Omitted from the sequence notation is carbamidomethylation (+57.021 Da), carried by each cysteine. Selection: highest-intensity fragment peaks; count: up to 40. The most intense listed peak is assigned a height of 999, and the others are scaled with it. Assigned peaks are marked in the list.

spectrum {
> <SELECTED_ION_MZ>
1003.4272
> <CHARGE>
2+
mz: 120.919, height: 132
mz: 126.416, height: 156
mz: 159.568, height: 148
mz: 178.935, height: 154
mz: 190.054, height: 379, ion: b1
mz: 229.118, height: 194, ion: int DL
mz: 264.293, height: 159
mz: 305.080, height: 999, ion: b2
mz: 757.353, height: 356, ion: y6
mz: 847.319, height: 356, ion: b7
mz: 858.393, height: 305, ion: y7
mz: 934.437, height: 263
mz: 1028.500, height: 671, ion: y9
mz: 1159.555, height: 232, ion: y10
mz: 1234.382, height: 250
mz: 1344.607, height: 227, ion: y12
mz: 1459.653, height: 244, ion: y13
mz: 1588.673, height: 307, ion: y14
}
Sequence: (ac)-M(ox)DLEDNAMGLTHEQTDK
Confidence: 99%
Competing matches: none close
Error: -0.3 ppm | Explained intensity: 77% | Cleavages seen: 9 of 16 | Precursor neutral mass: 2004.840 Da | Order not fixed by the main ion series: N6-A7, G9-L10, H12-K17

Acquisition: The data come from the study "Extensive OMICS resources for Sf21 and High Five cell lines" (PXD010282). The study's record names Spodoptera frugiperda and Trichoplusia ni. Experimental condition: strain: High Five; material: cells; extract: tryptic peptides, high pH reversed-phase prefractionated; method: MaxQuant Andromeda peak list, HCD FTMS. The peptides result from digestion with trypsin. The peak lists were processed by MaxQuant, which moves fragments of known charge to their 1+ m/z.